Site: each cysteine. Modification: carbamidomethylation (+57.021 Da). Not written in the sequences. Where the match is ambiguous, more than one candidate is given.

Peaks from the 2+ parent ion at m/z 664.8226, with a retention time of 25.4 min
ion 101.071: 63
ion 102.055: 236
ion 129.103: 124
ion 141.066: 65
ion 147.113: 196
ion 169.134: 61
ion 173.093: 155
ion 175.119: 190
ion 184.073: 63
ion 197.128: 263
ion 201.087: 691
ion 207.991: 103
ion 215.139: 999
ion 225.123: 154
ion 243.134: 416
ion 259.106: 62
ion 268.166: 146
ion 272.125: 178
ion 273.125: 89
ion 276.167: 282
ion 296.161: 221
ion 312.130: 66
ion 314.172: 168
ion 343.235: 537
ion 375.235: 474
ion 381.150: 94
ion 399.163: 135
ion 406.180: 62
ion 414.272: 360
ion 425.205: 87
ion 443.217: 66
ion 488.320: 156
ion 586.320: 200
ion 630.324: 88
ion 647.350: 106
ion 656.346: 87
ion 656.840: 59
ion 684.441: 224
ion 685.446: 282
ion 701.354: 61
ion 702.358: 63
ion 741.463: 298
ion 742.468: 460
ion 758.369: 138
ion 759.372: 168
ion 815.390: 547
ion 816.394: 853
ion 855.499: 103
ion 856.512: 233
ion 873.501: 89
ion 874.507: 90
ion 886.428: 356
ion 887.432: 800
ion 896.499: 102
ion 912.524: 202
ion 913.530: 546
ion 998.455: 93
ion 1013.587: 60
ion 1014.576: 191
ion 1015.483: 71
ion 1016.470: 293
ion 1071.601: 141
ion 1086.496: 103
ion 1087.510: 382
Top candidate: ELAEAGGDGDAPVK
Assignment confidence: very high
Alternatives: none close
Modified residues: none
Elemental formula: C55H89N15O23
Calculated monoisotopic mass: 1327.6256 Da
Precursor error: +3.8 ppm
Intensity explained: 36%
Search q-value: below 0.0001
Observed mass: 1327.631 Da
Assigned peaks:
a2	215.14
y9	815.39
y3	343.24
b2	243.13
y4	414.27
y10	886.43
a1	102.06
b3-18	296.16
y6	586.32
y1	147.11
internal-AEA	272.13
b3	314.17
b2-18	225.12
internal-APV	268.17
y8	758.37
y1-18	129.10
b4-18	425.21
b4	443.22
y7	701.35

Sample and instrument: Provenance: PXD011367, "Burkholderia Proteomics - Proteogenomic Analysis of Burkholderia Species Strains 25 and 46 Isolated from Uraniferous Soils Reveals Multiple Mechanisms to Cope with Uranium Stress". Sample organism: Burkholderia sp. H5.7(2011). Sample conditions: strain: SRS-46; genome: SAMN08567954; material: cells; treatment: untreated (no uranium); dose: 0 µM uranium; time: 1 day; medium: 4 M medium with 0.04% yeast extract. For digestion, trypsin was used. Recorded on Q Exactive.